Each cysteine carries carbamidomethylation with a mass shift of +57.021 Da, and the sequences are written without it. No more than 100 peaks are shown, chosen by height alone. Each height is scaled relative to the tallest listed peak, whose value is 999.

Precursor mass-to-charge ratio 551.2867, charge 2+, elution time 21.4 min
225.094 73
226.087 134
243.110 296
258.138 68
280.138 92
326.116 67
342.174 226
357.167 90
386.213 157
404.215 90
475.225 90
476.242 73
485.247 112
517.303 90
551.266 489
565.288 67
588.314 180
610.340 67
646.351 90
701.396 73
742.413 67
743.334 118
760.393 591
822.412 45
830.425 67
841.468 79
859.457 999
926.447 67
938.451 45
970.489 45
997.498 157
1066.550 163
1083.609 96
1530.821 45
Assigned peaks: 225.094 is b(2)-H2O, 226.087 is b(2)-NH3, 243.110 is b(2), 342.174 is b(3), 404.215 is y(3), 485.247 is y(8)-H2O^2, 517.303 is y(4), 646.351 is y(5), 760.393 is y(6), 859.457 is y(7), 970.489 is y(8)-NH3
Peptide candidates:
1. NQVNEIQEK | 99%
Modifications: none
Calculated mass: 1100.5462 Da
Mass error: +11.5 ppm
Intensity explained: 53%
Bonds covered: 5 of 8
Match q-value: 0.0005
Order taken from the database: N1-Q2, Q7-K9

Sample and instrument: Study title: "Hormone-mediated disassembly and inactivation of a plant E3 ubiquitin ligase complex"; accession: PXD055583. Sample source (organism): Arabidopsis thaliana. The enzyme used for digestion was trypsin. The measurements were made on TripleTOF 5600.